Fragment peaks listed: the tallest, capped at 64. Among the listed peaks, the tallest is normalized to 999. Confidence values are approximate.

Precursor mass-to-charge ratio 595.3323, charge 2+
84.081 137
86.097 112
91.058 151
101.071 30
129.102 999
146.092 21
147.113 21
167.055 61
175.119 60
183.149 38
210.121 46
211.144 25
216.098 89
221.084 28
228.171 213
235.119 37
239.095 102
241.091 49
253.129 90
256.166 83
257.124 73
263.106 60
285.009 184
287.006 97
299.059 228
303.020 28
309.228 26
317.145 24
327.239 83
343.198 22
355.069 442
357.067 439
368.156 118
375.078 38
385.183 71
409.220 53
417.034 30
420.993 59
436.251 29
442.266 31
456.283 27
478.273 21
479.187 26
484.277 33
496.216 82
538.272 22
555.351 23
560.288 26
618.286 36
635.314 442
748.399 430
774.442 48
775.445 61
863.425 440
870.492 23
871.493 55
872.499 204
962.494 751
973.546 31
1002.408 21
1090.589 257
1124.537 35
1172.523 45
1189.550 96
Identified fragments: 175.12 y1; 409.22 y3; 635.31 y5; 748.40 y6; 863.43 y7; 962.49 y8; 1090.59 y9; 228.17 b2; 327.24 b3; 442.27 b4; 555.35 b5; 618.29 y5-17; 211.14 b2-17; 309.23 b3-18; 343.20 internal KVD; 456.28 internal KVDL; 84.08 K-17 immonium; 86.10 L/I immonium
Match: VKVDLPEYAR
Confidence in the match: 99%
Modified residues: none; Calculated monoisotopic mass: 1188.6503 Da; Precursor mass error: -0.2 ppm; Share of listed intensity explained: 41%; Cleavages seen: 7 of 9; Precursor neutral mass: 1188.650 Da

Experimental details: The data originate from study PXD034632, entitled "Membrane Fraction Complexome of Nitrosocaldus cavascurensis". Organism(s): Candidatus Nitrosocaldus cavascurensis. Sample conditions: material: cell membrane fraction; medium: freshwater medium with 1 mM ammonium chloride and 1 mM pyruvate; setting: bioreactor batch culture at 68 °C, pH 7.0; extract: n-dodecyl-beta-D-maltoside solubilized membrane proteins, blue-native PAGE gel bands. Proteins were subjected to digestion with trypsin. These spectra were measured on Q Exactive HF. Fragment m/z values are singly charged equivalents where a charge could be assigned, and as recorded otherwise.